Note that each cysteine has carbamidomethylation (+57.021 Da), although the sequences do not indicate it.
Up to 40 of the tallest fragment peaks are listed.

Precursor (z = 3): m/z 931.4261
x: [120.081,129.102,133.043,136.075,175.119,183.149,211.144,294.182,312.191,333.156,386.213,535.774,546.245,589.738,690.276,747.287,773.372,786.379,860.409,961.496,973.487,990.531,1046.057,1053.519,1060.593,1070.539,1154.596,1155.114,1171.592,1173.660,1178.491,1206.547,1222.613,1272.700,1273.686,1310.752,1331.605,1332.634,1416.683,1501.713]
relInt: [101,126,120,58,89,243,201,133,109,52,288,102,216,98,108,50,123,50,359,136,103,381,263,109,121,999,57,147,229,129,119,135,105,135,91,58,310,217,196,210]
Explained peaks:
mz,ion
175.119,y1
386.213,y3
546.245,y4
773.372,y6
860.409,y7
973.487,y8
1070.539,y9
535.774,y9++
1171.592,y10
1331.605,y11
1501.713,y13
690.276,b6
747.287,b7
1178.491,b11
1053.519,y9-NH3
183.149,internal PL-CO
211.144,internal PL
294.182,internal TPL-H2O
312.191,internal TPL
133.043,imm(C(cam))
136.075,imm(Y)
Proposed sequence: IACCGQGPYNGIGLCTPLSNLCPNR
Assignment confidence: almost certain
Other contenders: none in contention
Formula: C115H186N36O37S4 | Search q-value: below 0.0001 | Organism: Solanum lycopersicum | Measured neutral mass: 2791.256 Da | Residues whose order the peaks leave open: I1-Q6, P8-G11, G13-L14, N20-L21, P23-N24

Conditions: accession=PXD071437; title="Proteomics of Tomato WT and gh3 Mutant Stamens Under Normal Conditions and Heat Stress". The origin of the sample is Solanum lycopersicum. Experimental condition: strain: Micro-Tom; material: stamens from 10 mm floral buds. Proteolysis was carried out with trypsin. MS/MS acquired on Q Exactive.